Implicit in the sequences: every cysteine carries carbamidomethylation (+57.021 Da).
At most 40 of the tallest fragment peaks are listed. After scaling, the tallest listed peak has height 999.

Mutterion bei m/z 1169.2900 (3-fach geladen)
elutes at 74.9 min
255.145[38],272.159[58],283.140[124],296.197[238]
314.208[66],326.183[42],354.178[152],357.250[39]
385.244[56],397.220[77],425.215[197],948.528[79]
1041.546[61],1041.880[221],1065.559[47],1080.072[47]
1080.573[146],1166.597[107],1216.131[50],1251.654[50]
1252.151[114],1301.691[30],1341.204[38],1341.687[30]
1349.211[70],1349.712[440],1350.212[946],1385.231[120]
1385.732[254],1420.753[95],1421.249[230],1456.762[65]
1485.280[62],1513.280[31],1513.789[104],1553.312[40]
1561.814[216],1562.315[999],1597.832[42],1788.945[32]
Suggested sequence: LSLAPGGAAAPVAVGDTNRPNGLTTGGAAPAPSGPVAPR (confidence 60%)
Peak annotations:
948.528  y10
1080.072  y23^2
1349.211  y29^2
314.208  b3
385.244  b4
255.145  y2-17
326.183  y3-17
296.197  b3-18
357.250  a4

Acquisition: Sample source (organism): Chlamydomonas reinhardtii. The enzyme used for digestion was trypsin. Instrument = Orbitrap Exploris 480.